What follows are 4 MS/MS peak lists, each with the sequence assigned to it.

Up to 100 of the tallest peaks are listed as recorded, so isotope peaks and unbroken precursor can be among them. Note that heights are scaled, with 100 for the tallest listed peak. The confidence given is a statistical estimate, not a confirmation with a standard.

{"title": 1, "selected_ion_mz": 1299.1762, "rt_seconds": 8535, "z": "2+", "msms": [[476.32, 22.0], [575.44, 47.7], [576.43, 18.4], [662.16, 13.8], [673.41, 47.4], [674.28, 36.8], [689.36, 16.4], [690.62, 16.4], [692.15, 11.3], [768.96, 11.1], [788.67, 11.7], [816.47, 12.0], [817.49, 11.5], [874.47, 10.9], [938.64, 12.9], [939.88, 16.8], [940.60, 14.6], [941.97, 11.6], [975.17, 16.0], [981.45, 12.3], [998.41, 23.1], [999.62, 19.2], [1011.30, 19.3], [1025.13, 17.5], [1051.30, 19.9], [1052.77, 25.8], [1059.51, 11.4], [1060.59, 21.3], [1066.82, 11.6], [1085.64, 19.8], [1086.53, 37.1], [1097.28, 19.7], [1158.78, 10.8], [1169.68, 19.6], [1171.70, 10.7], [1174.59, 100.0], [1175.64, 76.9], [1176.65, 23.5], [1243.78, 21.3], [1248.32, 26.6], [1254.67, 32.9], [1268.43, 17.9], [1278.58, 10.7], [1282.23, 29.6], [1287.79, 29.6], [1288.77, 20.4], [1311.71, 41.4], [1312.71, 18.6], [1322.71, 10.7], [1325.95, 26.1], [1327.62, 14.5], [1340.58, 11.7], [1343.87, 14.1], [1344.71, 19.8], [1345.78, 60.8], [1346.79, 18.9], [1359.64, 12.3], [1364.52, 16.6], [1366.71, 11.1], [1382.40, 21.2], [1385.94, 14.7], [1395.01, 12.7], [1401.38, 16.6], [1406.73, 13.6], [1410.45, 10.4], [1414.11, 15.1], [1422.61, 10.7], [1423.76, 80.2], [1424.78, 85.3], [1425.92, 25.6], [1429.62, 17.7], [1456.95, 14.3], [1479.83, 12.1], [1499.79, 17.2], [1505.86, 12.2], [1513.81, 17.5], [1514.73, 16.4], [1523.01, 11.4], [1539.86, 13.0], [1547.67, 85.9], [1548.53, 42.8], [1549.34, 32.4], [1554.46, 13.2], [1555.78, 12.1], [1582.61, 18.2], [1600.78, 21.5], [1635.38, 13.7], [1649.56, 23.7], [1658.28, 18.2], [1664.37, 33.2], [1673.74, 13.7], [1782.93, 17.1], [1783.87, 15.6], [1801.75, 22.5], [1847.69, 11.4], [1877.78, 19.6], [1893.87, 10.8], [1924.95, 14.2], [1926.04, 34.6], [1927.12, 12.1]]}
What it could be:
  [TMT6plex]-FVVIQNEDLGPASPLDSTFYR [firm]
Monoisotopic mass: 2596.3376 Da; Error: +0.1 ppm; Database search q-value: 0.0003; Residues the ladder does not order: F1-V2, I4-Q5, N6-E7, P11-A12, P14-D16, S17-R21
Fragment ions:
1174.59: b8
1424.78: b11-NH3
1423.76: y13
1175.64: b8 M+1
575.44: b3
673.41: y5
1287.79: b9
1425.92: b11-NH3 M+1
998.41: y8
476.32: b2
1288.77: b9 M+1
1085.64: y9
1344.71: b10
576.43: b3 M+1
1406.73: y13-NH3
816.47: b5
1059.51: b7

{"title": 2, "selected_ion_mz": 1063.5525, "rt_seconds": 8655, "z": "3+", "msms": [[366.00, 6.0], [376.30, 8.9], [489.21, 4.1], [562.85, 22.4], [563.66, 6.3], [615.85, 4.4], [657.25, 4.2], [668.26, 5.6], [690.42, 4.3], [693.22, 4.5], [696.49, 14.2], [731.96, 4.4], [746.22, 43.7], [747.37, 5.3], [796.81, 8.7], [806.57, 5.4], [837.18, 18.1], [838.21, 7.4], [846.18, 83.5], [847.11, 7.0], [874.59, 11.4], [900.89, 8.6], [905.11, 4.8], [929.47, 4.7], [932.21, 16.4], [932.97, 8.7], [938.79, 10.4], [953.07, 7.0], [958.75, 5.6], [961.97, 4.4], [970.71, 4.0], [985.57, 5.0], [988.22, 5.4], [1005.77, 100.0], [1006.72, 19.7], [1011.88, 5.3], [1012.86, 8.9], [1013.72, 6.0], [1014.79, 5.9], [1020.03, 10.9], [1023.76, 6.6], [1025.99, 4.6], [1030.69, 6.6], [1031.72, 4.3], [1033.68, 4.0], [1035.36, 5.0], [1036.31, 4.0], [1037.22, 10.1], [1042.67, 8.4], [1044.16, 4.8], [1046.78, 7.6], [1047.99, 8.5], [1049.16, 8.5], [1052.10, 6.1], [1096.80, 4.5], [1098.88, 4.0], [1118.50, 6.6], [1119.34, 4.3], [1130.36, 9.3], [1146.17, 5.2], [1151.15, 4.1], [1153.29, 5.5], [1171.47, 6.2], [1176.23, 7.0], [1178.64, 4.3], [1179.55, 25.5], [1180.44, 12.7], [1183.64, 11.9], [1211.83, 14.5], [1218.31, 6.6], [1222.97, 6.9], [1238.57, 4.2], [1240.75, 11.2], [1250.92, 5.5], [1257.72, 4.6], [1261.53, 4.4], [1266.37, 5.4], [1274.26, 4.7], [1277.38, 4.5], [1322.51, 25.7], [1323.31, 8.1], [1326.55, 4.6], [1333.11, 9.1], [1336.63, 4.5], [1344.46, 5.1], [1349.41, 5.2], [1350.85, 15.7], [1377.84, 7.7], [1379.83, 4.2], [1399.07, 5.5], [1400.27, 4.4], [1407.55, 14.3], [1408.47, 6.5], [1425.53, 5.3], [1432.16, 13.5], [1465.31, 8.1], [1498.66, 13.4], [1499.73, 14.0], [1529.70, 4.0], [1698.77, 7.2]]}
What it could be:
  [TMT6plex]-YGAFVK[TMT6plex]PAVVTVGDFPEEDYGLDEI [firm]
Monoisotopic mass: 3187.6371 Da; Error: -0.4 ppm; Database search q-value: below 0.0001; Residues the ladder does not order: Y1-F4, P7-V9, P16-E18, D23-I25
Fragment ions:
1005.77: b15^2
846.18: b12^2
746.22: b10^2
1322.51: b20^2
1179.55: y10
562.85: b6^2
837.18: b12-H2O^2
932.21: b14^2
1350.85: b21^2
1211.83: y20^2
1407.55: b22^2
696.49: b9^2
1499.73: y13 M+1
1498.66: y13
1180.44: y10 M+1
1183.64: b18^2
874.59: b13^2
1240.75: b19^2
376.30: y3
796.81: b11^2
1698.77: y15
668.26: b4
1326.55: y11
489.21: y4

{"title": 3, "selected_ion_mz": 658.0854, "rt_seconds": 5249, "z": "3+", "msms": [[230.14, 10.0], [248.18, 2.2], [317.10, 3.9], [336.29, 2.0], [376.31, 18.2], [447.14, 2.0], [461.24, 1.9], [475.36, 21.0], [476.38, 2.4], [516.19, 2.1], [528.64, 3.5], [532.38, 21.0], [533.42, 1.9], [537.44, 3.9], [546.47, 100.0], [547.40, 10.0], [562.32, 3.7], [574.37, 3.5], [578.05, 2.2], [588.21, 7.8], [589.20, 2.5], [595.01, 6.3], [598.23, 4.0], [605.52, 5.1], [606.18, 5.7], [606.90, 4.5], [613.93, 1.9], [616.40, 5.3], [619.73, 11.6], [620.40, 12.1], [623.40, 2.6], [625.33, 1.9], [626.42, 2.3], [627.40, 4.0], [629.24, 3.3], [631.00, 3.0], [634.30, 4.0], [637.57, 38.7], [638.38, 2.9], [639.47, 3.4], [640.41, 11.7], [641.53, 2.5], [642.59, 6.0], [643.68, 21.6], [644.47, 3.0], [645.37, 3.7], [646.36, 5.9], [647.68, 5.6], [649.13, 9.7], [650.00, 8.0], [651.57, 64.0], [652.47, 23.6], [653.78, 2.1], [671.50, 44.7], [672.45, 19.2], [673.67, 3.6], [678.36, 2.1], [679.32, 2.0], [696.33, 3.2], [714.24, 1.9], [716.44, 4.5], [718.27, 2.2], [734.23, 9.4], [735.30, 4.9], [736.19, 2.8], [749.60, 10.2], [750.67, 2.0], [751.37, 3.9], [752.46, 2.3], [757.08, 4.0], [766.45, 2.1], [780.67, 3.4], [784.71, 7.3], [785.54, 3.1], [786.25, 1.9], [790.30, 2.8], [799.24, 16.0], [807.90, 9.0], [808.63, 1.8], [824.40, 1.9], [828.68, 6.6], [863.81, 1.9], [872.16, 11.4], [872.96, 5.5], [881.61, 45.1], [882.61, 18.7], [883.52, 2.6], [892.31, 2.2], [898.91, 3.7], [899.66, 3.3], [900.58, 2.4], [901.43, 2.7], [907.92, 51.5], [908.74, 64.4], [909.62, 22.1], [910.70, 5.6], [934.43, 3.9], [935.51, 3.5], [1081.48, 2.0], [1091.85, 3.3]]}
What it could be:
  [TMT6plex]-SSGTTAK[TMT6plex]PLPVVK[TMT6plex] [firm]
Monoisotopic mass: 1971.2337 Da; Error: +0.3 ppm; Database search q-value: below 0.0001; Residues the ladder does not order: S2-G3, T5-A6, P8-L9
Fragment ions:
546.47: b7^2
651.57: b9^2
881.61: y6
671.50: y4
475.36: y2
672.45: y4 M+1
882.61: y6 M+1
376.31: y1
799.24: b12^2
620.40: y7^2
749.60: b11^2
828.68: y12^2
716.44: b6-H2O
645.37: b5-H2O
562.32: b4
574.37: y3
476.38: y2 M+1
461.24: b3

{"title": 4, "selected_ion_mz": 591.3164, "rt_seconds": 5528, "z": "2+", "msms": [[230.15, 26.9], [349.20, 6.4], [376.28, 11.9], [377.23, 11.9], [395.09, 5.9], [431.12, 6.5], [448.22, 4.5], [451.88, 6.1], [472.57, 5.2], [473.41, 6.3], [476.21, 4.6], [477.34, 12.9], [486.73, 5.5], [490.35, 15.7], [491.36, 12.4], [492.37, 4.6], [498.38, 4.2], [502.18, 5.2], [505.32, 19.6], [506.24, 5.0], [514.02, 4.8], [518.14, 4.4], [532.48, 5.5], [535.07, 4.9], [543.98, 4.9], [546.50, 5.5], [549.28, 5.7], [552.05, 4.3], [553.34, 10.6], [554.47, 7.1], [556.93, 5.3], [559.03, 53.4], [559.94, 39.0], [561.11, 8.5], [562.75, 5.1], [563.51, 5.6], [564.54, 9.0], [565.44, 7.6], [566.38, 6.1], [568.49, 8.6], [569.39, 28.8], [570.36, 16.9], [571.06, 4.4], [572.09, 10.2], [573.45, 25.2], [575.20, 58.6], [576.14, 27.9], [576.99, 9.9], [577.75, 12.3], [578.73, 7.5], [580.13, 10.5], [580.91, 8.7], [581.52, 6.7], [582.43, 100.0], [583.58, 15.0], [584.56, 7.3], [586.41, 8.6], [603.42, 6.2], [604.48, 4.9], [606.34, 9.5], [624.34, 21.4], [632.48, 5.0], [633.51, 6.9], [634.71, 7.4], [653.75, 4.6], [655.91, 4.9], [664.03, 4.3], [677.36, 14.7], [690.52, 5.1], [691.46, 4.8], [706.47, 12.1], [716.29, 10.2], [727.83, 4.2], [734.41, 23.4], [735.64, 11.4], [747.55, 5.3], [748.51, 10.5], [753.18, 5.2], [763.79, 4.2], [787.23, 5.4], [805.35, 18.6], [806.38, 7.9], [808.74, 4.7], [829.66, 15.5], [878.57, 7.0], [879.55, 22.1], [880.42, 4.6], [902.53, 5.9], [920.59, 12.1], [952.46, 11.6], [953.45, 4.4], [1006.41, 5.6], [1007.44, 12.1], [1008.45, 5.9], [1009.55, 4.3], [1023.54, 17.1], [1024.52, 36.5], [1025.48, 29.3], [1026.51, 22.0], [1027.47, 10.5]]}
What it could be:
  [TMT6plex]-FQAGTWSR [firm]
Monoisotopic mass: 1180.6192 Da; Error: -0.8 ppm; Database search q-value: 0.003; Residues the ladder does not order: none
Fragment ions:
582.43: precursor-H2O^2
734.41: b5
505.32: b2
805.35: y7
677.36: y6
477.34: a2
706.47: a5
1007.44: b7
920.59: b6
377.23: b1
606.34: y5
806.38: y7 M+1
633.51: b4
349.20: a1
1008.45: b7 M+1
902.53: b6-H2O
549.28: y4
506.24: b2 M+1
448.22: y3

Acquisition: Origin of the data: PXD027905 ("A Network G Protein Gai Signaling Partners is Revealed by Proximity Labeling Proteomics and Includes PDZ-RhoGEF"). The analysed material came from Homo sapiens. enzyme=trypsin. Measured on Orbitrap Fusion (CID). Fragment masses are of low resolution, good to about 0.5 m/z.